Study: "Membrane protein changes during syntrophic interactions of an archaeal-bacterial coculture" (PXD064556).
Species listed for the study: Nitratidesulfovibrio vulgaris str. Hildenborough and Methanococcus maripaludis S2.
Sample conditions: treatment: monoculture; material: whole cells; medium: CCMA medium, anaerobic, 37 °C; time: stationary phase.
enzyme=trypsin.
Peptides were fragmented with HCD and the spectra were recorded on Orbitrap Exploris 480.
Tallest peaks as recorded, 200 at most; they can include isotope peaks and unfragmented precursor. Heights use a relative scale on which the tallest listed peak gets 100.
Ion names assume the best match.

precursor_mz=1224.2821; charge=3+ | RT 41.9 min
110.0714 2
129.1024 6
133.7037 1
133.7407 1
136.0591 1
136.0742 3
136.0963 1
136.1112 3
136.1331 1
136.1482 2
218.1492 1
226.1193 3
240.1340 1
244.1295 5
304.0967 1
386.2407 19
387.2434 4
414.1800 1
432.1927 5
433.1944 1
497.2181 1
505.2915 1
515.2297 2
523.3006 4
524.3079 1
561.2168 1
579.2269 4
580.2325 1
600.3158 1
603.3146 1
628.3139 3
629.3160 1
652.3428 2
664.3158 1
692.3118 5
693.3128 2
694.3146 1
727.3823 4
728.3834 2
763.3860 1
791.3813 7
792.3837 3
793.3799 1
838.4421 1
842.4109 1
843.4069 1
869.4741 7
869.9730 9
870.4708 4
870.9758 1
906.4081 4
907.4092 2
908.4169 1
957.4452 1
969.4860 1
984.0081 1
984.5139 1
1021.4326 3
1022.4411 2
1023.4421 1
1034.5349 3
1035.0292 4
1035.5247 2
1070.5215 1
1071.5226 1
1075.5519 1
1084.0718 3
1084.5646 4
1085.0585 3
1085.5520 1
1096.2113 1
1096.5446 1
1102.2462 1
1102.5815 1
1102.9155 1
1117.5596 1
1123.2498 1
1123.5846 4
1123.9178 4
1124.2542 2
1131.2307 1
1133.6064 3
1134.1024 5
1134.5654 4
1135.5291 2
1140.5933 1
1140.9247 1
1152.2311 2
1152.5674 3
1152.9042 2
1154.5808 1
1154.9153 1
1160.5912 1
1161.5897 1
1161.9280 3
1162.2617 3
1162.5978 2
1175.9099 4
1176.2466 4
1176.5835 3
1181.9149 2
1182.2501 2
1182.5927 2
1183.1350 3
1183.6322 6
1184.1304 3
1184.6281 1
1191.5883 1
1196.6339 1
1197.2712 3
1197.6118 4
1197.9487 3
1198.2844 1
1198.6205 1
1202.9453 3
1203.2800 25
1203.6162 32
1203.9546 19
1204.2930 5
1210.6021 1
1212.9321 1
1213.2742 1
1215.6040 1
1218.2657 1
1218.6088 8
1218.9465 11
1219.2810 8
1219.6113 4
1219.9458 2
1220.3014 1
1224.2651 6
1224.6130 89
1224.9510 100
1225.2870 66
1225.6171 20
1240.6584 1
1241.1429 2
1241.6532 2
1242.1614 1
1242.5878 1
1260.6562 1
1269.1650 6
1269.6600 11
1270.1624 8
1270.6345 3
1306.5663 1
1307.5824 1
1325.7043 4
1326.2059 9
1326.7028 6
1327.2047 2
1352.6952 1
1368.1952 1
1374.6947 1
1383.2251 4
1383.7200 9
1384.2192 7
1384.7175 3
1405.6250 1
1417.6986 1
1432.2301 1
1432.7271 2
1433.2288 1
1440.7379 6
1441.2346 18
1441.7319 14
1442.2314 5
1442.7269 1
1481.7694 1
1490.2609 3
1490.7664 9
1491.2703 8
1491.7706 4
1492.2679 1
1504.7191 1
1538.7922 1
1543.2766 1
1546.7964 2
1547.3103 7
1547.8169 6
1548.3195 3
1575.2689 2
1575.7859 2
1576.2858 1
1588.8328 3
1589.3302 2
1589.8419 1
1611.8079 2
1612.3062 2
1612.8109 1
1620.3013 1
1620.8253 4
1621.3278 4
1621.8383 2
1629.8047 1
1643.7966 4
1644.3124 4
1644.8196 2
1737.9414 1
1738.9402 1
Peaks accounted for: y(4) (386.24) | y(27)++ 13C (1441.23) | y(27)++ 13C2 (1441.73) | y(24)++ 13C (1269.66) | precursor-NH3+++ 13C (1218.95) | y(28)++ 13C (1490.77) | y(26)++ 13C (1383.72) | y(25)++ 13C (1326.21) | y(16)++ 13C (869.97) | precursor-NH3+++ (1218.61) | y(24)++ 13C2 (1270.16) | y(28)++ 13C2 (1491.27) | precursor-NH3+++ 13C2 (1219.28) | y(16)++ (869.47) | y(26)++ 13C2 (1384.22) | b(7) (791.38) | y(29)++ 13C (1547.31) | y(1)-H2O (129.10) | y(27)++ (1440.74) | y(25)++ 13C2 (1326.70) | y(29)++ 13C2 (1547.82) | y(24)++ (1269.17) | y(22)++ 13C (1183.63) | y(27)++ 13C3 (1442.23) | b(6) (692.31) | y(21)++ 13C (1134.10) | b(4) (432.19) | y(5) (523.30) | y(19)++ 13C (1035.03) | y(25)++ (1325.70) | y(16)++ 13C2 (870.47) | y(28)++ 13C3 (1491.77) | y(20)++ 13C (1084.56) | b(8) (906.41) | precursor-NH3+++ 13C3 (1219.61) | y(26)++ (1383.23) | b(5) (579.23) | b(7)-CH4SO (727.38) | y(4) 13C (387.24) | y(29)++ 13C3 (1548.32) | y(22)++ (1183.14) | y(19)++ (1034.53) | y(22)++ 13C2 (1184.13) | precursor-CH4SO+++ (1202.95) | b(9) (1021.43) | y(32)+++ 13C2 (1162.26) | y(20)++ 13C2 (1085.06) | y(32)+++ 13C (1161.93) | y(28)++ (1490.26) | b(7) 13C (792.38) | y(26)++ 13C3 (1384.72) | b(6)-CH4SO (628.31) | y(21)++ (1133.61) | y(20)++ (1084.07) | y(29)++ (1546.80) | y(19)++ 13C2 (1035.52) | b(5)-CH4SO (515.23) | y(25)++ 13C3 (1327.20) | y(30)-NH3++ 13C (1612.31) | b(8) 13C (907.41) | imm H (110.07) | y(30)-NH3++ (1611.81) | b(9) 13C (1022.44) | y(32)+++ 13C3 (1162.60) | b(6) 13C (693.31) | y(6) (652.34) | b(7)-CH4SO 13C (728.38) | y(27)-NH3++ 13C (1432.73) | y(30)-NH3++ 13C2 (1612.81) | b(12) (1306.57) | b(8)-CH4SO (842.41) | y(27)-NH3++ 13C2 (1433.23) | y(18)++ 13C (984.51) | y(5) 13C (524.31) | b(5)-H2O (561.22) | y(22)++ 13C3 (1184.63) | b(10)-CH4SO (1070.52) | a(6) (664.32) | internal PAA (240.13) | y(20)++ 13C3 (1085.55) | y(2) (218.15) | precursor-H2O+++ (1218.27) | b(5) 13C (580.23) | y(28)-NH3++ (1481.77) | y(18)++ (984.01) | y(27)-NH3++ (1432.23) | b(6)-CH4SO 13C (629.32) | y(23)++ (1240.66) | y(20)-NH3++ (1075.55) | y(16) (1737.94) | b(4)-H2O (414.18) | b(4) 13C (433.19) | b(7) 13C2 (793.38) | b(3) (304.10) | b(6) 13C2 (694.31) | y(31)+++ (1123.25) | y(26)-NH3++ (1374.69) | a(7) (763.39) | y(16)++ 13C3 (870.98) | y(24)-NH3++ (1260.66) | b(13) (1405.63) | y(32)+++ (1161.59) | y(8) (838.44) | b(10)-CH4SO 13C (1071.52) | b(8) 13C2 (908.42) | b(8)-CH4SO 13C (843.41) | y(9) (969.49) | b(14) (1504.72) | y(16) 13C (1738.94) | b(9) 13C2 (1023.44)
Candidate: GMDKM[+15.9949]LVDDLGDVVVTNDGVTILREMSVEHPAAK (firm, 99%)
Mods: oxidation on M5
Precursor mass error: +5.2 ppm
Intensity explained: 43%
Bond coverage: 22 of 33
Neutral mass: 3669.824 Da